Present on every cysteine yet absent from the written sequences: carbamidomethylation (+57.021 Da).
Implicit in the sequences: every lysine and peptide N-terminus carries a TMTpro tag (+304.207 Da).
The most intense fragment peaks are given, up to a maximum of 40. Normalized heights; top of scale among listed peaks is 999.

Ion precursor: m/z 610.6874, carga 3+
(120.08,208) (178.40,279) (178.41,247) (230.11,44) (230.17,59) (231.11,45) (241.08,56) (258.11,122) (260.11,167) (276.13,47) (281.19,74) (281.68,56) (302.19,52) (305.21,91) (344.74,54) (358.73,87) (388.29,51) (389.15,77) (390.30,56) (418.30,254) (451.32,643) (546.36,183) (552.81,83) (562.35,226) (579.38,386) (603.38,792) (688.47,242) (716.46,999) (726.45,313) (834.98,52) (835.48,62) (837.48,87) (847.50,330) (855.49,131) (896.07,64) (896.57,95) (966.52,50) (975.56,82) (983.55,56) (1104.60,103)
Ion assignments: 716.46 -> b(4) | 603.38 -> b(3) | 451.32 -> y(1) | 579.38 -> y(2) | 847.50 -> b(5) | 726.45 -> y(3) | 418.30 -> b(1) | 688.47 -> a(4) | 562.35 -> y(2)-NH3 | 120.08 -> imm(F) | 546.36 -> b(2) | 260.11 -> MQ internal | 855.49 -> y(4) | 258.11 -> QE internal | 1104.60 -> b(7) | 305.21 -> tag ion | 837.48 -> y(4)-H2O | 975.56 -> b(6) | 389.15 -> MQE internal | 390.30 -> a(1) | 281.68 -> y(2)-NH3++ | 983.55 -> y(5) | 966.52 -> y(5)-NH3 | 276.13 -> FQ internal | 230.11 -> QE-CO internal
Best hit: LQGIMQEFQK - 99%
Modifications: only the fixed ones; Monoisotopic mass: 1829.0366 Da; Error: +2.0 ppm; Intensity explained: 81%; Organism: Homo sapiens; Measured neutral mass: 1829.040 Da; Order not fixed by the main ion series: none

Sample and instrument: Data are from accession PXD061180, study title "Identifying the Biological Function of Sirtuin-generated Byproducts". The biological material was derived from Homo sapiens. The sample: strain: HCT116; material: cell lysate; extract: soluble fraction after 48-58 °C heat gradient; multiplexed treatments: water control, O-acetyl-ADP-ribose, ADP-ribose, nicotinamide, NAD, AMP (1 mM each). The proteins were cleaved with trypsin. The spectra come from Orbitrap Fusion Lumos, and fragmentation was by HCD.